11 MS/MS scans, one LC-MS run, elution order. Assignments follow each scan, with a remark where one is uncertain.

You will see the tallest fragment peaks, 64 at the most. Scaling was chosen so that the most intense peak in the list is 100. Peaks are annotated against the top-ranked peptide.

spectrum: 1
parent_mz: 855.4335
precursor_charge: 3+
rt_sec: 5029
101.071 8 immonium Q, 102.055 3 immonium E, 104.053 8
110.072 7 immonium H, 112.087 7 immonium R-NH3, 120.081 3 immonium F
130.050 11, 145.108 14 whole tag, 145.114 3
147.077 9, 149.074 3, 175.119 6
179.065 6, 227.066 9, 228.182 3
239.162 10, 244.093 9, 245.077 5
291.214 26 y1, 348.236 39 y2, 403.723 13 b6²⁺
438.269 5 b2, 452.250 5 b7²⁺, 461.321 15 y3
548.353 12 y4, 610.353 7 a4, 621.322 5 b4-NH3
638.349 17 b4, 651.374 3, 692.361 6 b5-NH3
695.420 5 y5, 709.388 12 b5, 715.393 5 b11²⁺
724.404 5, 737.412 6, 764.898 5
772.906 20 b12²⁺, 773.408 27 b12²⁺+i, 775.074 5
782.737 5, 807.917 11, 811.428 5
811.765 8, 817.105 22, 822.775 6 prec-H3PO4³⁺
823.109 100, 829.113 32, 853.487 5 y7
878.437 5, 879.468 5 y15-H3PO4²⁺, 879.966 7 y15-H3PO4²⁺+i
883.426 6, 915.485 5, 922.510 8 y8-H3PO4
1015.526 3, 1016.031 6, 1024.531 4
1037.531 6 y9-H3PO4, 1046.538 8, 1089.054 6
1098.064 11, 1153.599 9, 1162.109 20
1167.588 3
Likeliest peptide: [iTRAQ4plex]-HRAEAPPLQREDS[Phospho]GTFSLGK[iTRAQ4plex]
ID confidence: fairly confident
Close rivals: [iTRAQ4plex]-HRAEAPPLQREDSGT[Phospho]FSLGK[iTRAQ4plex] - doubtful
Matched intensity: 45% | Bond coverage: 13 of 19 | Taxon: Mus musculus | Residues the ladder does not order: H1-R2, A3-E4, L8-E11, G14-T15

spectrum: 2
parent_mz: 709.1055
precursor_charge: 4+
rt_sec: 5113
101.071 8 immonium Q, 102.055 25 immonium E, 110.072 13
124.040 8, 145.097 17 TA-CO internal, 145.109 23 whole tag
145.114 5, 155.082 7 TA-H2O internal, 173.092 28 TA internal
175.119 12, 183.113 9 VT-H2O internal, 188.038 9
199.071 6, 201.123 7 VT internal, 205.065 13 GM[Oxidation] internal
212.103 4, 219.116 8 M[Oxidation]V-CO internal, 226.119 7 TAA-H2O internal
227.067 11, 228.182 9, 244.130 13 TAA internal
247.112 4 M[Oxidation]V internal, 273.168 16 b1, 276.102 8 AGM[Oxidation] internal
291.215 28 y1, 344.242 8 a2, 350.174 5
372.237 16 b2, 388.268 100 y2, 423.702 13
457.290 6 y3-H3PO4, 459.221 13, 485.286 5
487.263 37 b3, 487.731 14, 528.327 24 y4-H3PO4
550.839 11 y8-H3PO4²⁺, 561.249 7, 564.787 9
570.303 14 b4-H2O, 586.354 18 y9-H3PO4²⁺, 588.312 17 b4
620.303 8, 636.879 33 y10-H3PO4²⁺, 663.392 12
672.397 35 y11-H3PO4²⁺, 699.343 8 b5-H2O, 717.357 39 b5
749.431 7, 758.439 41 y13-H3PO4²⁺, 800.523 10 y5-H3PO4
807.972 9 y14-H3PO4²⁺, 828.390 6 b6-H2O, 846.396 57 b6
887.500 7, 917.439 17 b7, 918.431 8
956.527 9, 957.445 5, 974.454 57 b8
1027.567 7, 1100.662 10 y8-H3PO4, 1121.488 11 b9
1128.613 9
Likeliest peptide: [iTRAQ4plex]-QVDTEEAGM[Oxidation]VTAATASNVK[iTRAQ4plex]AS[Phospho]PK[iTRAQ4plex]
ID confidence: confident
Matched intensity: 79% | Bond coverage: 11 of 22 | Taxon: Mus musculus | Residues the ladder does not order: V10-S21

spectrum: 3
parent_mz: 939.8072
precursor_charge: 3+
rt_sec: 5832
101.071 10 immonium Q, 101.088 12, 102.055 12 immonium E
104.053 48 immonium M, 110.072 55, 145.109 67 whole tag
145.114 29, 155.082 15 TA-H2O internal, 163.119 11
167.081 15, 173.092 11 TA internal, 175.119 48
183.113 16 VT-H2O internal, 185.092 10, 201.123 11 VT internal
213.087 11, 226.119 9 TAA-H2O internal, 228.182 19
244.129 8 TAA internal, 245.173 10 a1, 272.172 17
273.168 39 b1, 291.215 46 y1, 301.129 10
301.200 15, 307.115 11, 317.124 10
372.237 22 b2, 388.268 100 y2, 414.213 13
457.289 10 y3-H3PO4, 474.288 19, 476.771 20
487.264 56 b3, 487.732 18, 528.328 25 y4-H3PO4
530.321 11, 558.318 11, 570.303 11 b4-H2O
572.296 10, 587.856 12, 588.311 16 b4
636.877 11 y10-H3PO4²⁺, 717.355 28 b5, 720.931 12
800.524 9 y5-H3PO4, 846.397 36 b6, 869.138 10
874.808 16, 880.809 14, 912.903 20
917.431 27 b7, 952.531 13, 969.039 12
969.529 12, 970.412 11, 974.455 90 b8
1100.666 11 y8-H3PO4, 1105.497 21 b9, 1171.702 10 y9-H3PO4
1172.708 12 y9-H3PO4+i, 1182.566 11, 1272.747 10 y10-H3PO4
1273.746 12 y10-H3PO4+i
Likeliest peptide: [iTRAQ4plex]-QVDTEEAGMVTAATASNVK[iTRAQ4plex]AS[Phospho]PK[iTRAQ4plex]
ID confidence: confident
Matched intensity: 61% | Bond coverage: 11 of 22 | Taxon: Mus musculus | Residues the ladder does not order: V10-S21

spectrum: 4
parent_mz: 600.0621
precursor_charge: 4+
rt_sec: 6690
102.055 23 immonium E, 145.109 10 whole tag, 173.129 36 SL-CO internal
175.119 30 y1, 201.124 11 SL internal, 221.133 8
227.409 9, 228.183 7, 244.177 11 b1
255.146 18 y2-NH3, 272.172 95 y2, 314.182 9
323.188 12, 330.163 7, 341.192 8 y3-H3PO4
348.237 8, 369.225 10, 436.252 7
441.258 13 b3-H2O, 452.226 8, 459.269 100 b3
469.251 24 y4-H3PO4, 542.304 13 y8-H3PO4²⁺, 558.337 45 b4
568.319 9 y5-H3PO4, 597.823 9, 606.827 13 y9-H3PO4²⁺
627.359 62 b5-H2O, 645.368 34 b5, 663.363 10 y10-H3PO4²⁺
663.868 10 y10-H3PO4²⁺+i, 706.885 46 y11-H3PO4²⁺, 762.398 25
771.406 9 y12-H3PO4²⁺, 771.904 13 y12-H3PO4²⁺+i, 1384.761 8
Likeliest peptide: [iTRAQ4plex]-VSQVSLESLEK[iTRAQ4plex]ENVQS[Phospho]PR
ID confidence: confident
Matched intensity: 84% | Bond coverage: 6 of 17 | Taxon: Mus musculus | Residues the ladder does not order: S2-Q3, L6-S16

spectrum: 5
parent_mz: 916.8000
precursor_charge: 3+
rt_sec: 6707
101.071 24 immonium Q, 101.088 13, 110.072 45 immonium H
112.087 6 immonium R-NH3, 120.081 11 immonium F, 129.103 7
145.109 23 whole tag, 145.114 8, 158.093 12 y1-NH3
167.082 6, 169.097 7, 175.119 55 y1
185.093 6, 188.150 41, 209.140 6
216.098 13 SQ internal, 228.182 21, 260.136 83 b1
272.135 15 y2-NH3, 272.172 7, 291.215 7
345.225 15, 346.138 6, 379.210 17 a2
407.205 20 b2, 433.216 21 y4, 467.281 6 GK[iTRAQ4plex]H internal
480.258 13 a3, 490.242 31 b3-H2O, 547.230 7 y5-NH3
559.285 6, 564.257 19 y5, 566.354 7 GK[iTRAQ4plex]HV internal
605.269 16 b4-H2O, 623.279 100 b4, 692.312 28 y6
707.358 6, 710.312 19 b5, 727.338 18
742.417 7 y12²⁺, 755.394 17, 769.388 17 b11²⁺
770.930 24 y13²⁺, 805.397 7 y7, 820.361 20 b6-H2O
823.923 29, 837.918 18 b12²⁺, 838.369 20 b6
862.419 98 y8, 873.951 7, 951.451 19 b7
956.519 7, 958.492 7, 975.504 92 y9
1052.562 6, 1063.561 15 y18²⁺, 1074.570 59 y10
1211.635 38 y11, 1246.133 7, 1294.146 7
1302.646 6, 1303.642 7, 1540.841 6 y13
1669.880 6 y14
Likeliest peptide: [iTRAQ4plex]-DFTDSQLQEGK[iTRAQ4plex]HVIGLQMGSNR
ID confidence: confident
Matched intensity: 79% | Bond coverage: 18 of 21 | Taxon: Mus musculus | Residues the ladder does not order: T3-D4, G19-N21

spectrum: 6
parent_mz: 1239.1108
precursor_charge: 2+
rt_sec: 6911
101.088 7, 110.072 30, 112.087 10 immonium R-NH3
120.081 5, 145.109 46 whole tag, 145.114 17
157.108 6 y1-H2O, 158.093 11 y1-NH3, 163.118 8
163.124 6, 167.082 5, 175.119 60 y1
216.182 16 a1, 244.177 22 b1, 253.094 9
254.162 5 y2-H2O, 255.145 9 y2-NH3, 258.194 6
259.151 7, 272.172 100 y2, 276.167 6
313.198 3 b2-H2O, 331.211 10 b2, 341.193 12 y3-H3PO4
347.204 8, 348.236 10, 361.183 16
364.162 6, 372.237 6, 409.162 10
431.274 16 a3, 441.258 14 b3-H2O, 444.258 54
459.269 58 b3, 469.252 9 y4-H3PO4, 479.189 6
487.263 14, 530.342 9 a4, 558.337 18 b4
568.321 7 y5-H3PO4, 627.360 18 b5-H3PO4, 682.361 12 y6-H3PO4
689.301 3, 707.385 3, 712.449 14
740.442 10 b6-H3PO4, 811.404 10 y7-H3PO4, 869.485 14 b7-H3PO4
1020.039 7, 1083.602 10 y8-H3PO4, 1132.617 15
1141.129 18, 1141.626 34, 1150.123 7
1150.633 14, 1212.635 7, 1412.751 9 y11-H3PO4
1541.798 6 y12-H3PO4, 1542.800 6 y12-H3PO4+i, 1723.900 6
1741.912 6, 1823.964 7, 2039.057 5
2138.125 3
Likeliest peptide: [iTRAQ4plex]-VSQVS[Phospho]LESLEK[iTRAQ4plex]ENVQS[Phospho]PR
ID confidence: fairly confident
Matched intensity: 58% | Bond coverage: 6 of 17 | Taxon: Mus musculus | Residues the ladder does not order: S5-S16

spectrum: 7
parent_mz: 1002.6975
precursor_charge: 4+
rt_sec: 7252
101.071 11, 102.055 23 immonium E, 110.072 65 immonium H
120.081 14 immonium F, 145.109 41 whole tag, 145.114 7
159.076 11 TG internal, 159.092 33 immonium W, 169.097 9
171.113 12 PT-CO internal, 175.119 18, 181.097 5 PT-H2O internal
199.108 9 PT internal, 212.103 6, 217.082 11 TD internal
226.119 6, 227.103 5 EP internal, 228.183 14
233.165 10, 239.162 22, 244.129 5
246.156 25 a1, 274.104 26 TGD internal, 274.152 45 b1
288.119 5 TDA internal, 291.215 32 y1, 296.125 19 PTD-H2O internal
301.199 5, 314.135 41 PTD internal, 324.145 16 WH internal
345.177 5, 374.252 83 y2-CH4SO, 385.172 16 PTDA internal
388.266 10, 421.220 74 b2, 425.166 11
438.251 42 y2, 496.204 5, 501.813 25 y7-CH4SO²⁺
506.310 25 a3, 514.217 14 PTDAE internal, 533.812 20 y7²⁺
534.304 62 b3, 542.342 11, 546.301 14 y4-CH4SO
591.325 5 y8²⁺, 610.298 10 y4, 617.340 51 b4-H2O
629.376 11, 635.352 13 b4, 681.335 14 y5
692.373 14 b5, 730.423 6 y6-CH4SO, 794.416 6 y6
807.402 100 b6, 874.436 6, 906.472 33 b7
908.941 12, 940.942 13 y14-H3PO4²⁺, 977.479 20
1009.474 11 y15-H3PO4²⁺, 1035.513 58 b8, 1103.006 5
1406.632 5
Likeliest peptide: [iTRAQ4plex]-EFITGDVEPTDAESAWHS[Phospho]ENEEEDK[iTRAQ4plex]LAGDM[Oxidation]K[iTRAQ4plex]
ID confidence: fairly confident
Matched intensity: 84% | Bond coverage: 15 of 30 | Taxon: Mus musculus | Residues the ladder does not order: P9-E23, G28-D29

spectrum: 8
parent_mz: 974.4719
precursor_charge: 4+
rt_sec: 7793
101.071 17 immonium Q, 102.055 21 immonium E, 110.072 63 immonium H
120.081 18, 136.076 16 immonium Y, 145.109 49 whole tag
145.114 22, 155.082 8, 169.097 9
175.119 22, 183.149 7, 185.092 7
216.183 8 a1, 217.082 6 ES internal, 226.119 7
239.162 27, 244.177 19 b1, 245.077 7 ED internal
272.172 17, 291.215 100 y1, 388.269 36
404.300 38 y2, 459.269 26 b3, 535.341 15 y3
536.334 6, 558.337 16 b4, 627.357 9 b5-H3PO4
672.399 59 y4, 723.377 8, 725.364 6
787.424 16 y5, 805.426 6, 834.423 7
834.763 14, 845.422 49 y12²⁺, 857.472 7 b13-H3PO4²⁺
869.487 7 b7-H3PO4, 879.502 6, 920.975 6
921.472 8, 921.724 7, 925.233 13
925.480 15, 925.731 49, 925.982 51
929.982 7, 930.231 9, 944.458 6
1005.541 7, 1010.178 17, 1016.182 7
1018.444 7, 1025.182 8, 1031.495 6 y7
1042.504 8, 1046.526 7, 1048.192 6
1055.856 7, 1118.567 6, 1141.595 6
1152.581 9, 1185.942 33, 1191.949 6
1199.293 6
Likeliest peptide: [iTRAQ4plex]-VSQVS[Phospho]LESLEK[iTRAQ4plex]ENVQS[Phospho]PRYLEEDDHMIK[iTRAQ4plex]
ID confidence: fairly confident
Matched intensity: 51% | Bond coverage: 10 of 27 | Taxon: Mus musculus | Residues the ladder does not order: S2-Q3, S5-S16, P17-E21, E22-D23

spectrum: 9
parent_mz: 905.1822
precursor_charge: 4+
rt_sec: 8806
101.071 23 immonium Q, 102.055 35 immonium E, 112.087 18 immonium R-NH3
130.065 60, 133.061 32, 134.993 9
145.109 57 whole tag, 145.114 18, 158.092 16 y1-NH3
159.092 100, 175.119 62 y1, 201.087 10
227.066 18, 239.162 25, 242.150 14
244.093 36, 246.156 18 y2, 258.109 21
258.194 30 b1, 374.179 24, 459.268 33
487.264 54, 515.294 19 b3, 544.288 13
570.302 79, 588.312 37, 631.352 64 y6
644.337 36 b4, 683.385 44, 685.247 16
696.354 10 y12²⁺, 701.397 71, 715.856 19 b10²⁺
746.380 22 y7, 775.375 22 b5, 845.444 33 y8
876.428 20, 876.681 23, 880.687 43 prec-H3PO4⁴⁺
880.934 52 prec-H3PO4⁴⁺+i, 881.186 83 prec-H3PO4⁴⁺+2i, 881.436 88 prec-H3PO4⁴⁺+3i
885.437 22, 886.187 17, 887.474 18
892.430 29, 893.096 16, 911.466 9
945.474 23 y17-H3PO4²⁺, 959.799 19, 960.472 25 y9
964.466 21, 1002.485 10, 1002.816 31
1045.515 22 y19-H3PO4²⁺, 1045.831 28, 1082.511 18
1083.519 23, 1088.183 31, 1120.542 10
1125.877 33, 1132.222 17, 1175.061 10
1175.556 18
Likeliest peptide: [iTRAQ4plex]-LQEEMLQREEAESTLQS[Phospho]FRQDVDNASLAR
ID confidence: tentative
Close rivals: [iTRAQ4plex]-LQEEMLQREEAES[Phospho]TLQSFRQDVDNASLAR - doubtful; [iTRAQ4plex]-LQEEMLQREEAEST[Phospho]LQSFRQDVDNASLAR - doubtful
Taxon: Mus musculus

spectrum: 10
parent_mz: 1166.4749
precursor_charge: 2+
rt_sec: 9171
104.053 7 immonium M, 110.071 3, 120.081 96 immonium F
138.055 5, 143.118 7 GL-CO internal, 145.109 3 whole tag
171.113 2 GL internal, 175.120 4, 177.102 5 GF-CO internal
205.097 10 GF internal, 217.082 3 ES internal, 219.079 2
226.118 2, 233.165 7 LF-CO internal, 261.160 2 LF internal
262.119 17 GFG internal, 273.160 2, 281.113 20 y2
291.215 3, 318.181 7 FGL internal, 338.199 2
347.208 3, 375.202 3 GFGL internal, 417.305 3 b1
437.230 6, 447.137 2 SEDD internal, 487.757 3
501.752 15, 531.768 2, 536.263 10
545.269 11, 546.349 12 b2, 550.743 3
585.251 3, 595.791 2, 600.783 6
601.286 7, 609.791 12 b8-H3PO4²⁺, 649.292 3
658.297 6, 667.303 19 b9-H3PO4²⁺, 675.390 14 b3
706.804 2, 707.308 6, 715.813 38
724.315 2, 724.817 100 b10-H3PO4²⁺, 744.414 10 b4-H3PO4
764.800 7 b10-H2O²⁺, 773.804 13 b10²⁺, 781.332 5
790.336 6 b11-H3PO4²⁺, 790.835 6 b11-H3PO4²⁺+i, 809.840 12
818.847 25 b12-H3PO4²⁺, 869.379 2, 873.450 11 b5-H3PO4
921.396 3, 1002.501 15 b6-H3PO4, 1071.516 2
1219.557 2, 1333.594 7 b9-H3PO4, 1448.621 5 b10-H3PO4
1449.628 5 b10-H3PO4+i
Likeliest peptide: [iTRAQ4plex]-K[iTRAQ4plex]EES[Phospho]EESEDDMGFGLFD
ID confidence: confident
Matched intensity: 72% | Bond coverage: 5 of 16 | Taxon: Mus musculus | Residues the ladder does not order: S4-D10, M11-L15, F16-D17

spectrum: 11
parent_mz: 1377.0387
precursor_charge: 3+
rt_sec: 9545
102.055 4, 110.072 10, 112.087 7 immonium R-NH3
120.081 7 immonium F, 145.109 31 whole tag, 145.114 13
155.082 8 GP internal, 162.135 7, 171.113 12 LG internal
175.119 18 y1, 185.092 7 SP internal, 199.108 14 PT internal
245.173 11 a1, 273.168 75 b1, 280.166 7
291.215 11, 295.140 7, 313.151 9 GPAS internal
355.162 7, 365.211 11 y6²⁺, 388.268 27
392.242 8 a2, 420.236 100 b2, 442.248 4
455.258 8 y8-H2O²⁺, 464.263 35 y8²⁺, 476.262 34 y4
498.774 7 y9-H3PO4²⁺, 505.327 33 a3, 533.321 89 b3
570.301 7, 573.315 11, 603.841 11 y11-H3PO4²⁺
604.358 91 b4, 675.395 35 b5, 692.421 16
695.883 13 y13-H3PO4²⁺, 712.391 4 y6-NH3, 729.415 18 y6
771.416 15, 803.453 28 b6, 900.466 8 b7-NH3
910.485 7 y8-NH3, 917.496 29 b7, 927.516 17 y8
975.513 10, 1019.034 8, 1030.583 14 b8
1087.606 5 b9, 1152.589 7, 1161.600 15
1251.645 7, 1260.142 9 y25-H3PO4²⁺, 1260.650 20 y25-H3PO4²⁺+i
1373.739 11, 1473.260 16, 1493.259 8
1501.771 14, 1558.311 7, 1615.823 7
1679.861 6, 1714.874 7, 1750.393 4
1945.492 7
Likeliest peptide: [iTRAQ4plex]-QFIAAQNLGPASGLPTPTSSPSSSSLPSPLS[Phospho]PTPRPFGR
ID confidence: fairly confident
Matched intensity: 75% | Bond coverage: 13 of 38 | Taxon: Mus musculus | Residues the ladder does not order: P10-S31, P32-T33, P34-R35, P36-G38

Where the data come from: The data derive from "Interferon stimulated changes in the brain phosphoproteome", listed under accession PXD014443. The sample was prepared from Mus musculus. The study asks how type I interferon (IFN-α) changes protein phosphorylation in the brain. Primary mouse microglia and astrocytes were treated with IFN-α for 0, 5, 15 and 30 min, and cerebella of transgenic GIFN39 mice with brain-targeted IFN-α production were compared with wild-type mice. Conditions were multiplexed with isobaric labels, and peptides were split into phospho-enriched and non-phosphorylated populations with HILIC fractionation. Conditions of this sample: material: primary astrocytes; extract: singly phosphorylated peptides; fraction: 2. Digestion: trypsin. The experiment used Q Exactive as its mass spectrometer.